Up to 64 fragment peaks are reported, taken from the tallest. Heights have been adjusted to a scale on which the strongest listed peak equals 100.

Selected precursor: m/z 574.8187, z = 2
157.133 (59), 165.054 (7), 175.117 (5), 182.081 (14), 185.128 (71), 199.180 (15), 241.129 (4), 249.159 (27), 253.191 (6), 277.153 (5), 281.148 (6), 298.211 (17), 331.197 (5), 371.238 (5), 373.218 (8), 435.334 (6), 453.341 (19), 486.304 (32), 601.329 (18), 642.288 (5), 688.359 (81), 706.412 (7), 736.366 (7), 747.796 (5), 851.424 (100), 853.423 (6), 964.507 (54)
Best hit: ALLYSDITRP
ID confidence: 0.99
Other contenders: none
Monoisotopic mass: 1147.6237 Da
Error: -0.8 ppm
Explained intensity: 80%
Bond coverage: 6 of 9
Peptide ends: one end was not made by the enzyme
Residues the ladder does not order: A1-L2, T8-P10
Identified fragments: 157.133: a2; 185.128: b2; 249.159: int LY-CO; 277.153: int LY; 298.211: b3; 371.238: int ITR; 373.218: y3; 486.304: y4; 601.329: y5; 688.359: y6; 851.424: y7; 964.507: y8

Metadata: Sample details: organism: Synechococcus sp; material: cells; medium: Aquil synthetic seawater. Protein cleavage by trypsin. The instrument was Q Exactive.